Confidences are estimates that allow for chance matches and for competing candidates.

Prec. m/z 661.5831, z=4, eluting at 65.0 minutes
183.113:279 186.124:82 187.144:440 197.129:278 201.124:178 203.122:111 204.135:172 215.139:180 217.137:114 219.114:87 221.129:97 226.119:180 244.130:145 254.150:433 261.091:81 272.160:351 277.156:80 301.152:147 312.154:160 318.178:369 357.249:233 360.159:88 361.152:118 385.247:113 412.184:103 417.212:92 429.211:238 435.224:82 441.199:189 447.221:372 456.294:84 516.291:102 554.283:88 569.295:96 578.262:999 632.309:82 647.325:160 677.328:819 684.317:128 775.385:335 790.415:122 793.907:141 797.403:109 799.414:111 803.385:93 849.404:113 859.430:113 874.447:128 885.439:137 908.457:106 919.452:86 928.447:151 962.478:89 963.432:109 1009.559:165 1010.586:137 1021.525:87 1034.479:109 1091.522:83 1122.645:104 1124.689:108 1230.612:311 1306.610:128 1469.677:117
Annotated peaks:
b(2)-H2O	183.113
y(2)-H2O	186.124
int(PV)	197.129
b(2)	201.124
y(2)	204.135
int(DK)	244.130
b(3)-H2O	254.150
int(ME)	261.091
b(3)	272.160
int(IY)	277.156
y(3)-NH3	301.152
int(PVD)	312.154
y(3)	318.178
a(4)	357.249
int(MLD)	360.159
b(4)	385.247
y(4)-H2O	429.211
int(SAIY)	435.224
int(PVDE)	441.199
y(4)	447.221
int(PVDEI)	554.283
y(5)	578.262
y(6)	677.328
y(7)	790.415
y(14)²⁺	793.907
y(15)²⁺	859.430
b(9)-H2O	908.457
y(8)	919.452
y(9)	1034.479
y(11)	1230.612
Top hit: LSAIYGGTYMLDKPVDEIVMENGK (0.99)
PTMs: none; Elemental formula: C117H187N27O38S2; Monoisotopic mass: 2642.2972 Da; Intensity explained: 61%; Backbone bonds with an ion: 14 of 23; Neutral mass: 2642.303 Da; Order taken from the database: L1-S2, Y5-Y9, L11-K13, P14-V15, G23-K24

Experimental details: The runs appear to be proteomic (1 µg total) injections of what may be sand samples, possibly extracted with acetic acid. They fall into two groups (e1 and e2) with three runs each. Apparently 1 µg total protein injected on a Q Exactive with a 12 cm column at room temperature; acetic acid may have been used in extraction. Digest: trypsin. The peptide ions were fragmented by HCD.